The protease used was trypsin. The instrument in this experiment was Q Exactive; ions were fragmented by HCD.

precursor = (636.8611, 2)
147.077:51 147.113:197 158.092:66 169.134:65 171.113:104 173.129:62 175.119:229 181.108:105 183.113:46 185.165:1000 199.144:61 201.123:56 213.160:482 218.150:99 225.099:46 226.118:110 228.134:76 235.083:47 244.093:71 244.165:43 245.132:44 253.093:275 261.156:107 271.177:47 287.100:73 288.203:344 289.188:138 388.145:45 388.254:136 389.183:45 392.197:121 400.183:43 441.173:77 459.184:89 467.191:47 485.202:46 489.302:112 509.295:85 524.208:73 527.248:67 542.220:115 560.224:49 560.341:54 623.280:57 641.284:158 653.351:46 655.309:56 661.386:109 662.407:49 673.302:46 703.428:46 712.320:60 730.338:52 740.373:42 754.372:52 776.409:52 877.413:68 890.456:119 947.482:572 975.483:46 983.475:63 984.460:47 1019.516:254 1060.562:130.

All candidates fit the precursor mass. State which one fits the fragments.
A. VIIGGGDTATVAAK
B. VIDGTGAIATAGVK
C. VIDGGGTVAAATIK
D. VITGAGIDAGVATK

Answer: A, VIIGGGDTATVAAK. b and y ions with a match: 12 for A, 3 for B, 3 for C and 3 for D.

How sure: high, 99%
Peak annotations: 147.113: y1+ | 171.113: internal IG | 185.165: a2+ | 201.123: y2-NH3+ | 213.160: b2+ | 218.150: y2+ | 228.134: internal IGG | 271.177: y3-H2O+ | 287.100: internal GGGD | 289.188: y3+ | 388.254: y4+ | 489.302: y5+ | 560.341: y6+ | 661.386: y7+ | 776.409: y8+ | 890.456: y10+ | 947.482: y11+ | 1060.562: y12+